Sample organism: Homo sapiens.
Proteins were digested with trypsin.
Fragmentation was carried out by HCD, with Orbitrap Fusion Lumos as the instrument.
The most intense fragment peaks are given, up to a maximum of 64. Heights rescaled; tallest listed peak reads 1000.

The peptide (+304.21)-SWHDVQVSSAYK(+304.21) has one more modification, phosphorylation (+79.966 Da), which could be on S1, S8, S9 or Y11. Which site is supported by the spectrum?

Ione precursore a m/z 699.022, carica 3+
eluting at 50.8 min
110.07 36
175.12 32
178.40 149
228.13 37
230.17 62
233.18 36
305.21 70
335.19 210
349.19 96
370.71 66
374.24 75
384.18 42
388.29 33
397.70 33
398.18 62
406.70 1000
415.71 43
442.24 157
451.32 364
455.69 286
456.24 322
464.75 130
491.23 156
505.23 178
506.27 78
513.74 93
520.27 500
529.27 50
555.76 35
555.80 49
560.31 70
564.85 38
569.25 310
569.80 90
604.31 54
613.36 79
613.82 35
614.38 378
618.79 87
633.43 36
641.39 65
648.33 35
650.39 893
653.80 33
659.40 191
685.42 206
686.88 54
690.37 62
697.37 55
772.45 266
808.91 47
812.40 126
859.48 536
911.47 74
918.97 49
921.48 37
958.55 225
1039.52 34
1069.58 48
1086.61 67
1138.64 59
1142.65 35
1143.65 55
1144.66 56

The signal assigned to b4 2+ at 455.69, b6 2+ at 569.25 and y5 at 859.48 is compatible with S1 and not with S8. The fragment evidence, b4 2+ at 455.69, b6 2+ at 569.25 and y5 at 859.48, agrees with S1 but not with S9. ion(s): b6 2+ at 569.25, y2 at 614.38 and y5 at 859.48 | fits: S1 | does not fit: Y11. (+304.21)-S(+79.97)WHDVQVSSAYK(+304.21), modified at S1.

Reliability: 99%
Fragment annotation: H immonium 110.07 | int. VQ 228.13 | intact tag 305.21 | b3-H3PO4 2+ 349.19 | b3 2+ 398.18 | b4-H3PO4 2+ 406.70 | y1 451.32 | b4 2+ 455.69 | b5-H3PO4 2+ 456.24 | b5 2+ 505.23 | b6-H3PO4 2+ 520.27 | b2-H3PO4 560.31 | b6 2+ 569.25 | b7-H3PO4 2+ 569.80 | y2 614.38 | b7 2+ 618.79 | y3 685.42 | b3-H3PO4 697.37 | y4 772.45 | b4-H3PO4 812.40 | y5 859.48 | b5-H3PO4 911.47 | y6 958.55 | b6-H3PO4 1039.52 | y7-NH3 1069.58 | y7 1086.61